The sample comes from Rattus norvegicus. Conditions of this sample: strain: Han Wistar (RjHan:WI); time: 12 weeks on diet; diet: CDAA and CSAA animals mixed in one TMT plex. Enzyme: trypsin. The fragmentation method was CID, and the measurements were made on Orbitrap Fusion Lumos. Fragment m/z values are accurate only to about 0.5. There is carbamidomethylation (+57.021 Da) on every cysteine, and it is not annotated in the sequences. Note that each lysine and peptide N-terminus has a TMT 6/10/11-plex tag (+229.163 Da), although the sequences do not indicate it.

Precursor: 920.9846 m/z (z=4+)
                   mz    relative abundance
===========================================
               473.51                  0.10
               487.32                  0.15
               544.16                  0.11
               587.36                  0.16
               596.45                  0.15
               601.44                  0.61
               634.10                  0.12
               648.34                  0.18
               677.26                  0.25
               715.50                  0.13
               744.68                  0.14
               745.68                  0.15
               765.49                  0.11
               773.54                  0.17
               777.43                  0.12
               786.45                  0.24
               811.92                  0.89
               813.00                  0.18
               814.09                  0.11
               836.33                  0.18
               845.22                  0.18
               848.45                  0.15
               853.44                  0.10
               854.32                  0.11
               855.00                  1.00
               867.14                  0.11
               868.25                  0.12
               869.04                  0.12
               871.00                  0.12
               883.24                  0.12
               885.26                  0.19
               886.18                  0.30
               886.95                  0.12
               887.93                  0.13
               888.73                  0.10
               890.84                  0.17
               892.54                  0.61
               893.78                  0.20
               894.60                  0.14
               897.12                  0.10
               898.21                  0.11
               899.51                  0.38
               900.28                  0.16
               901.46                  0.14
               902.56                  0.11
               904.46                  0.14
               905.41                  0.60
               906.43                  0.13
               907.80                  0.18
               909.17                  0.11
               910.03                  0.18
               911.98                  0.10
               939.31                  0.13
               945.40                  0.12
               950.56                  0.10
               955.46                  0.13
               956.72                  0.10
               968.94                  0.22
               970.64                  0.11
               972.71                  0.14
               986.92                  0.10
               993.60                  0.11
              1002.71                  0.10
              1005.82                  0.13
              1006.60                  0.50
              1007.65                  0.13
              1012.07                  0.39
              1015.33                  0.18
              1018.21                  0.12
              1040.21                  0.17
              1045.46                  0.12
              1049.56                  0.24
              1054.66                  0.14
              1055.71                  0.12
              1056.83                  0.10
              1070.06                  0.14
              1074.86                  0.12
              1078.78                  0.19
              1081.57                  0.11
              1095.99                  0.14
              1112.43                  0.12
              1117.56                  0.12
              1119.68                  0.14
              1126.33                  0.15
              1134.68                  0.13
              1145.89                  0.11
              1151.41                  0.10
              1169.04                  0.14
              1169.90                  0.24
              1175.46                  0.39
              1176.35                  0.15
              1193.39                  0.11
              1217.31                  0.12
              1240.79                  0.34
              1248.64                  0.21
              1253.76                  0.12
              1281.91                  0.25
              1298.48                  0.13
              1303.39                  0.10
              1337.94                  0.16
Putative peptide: SKEGLLDVEKLECEDELTGAEISCLR
Chance of being right: 99%
Alternatives: n/a
Precursor error: -4.5 ppm; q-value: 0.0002; Protein match: Guanylate cyclase soluble subunit beta-1 (Gucy1b1, P20595); Residues: 280-305; Order not fixed by the main ion series: S1-L6, V8-E12, C13-D15, I22-R26
Fragment ions:
601.44 b7++
648.34 y5
777.43 y6
811.92 b15+++
848.45 y7
855.00 b16+++
892.54 b17+++
905.41 y8
906.43 y8 M+1
1006.60 y9
1007.65 y9 M+1
1012.07 b21+++
1015.33 b12++
1119.68 y10
1217.31 b15++
1240.79 y19++
1248.64 y11
1281.91 b16++
1298.48 y20++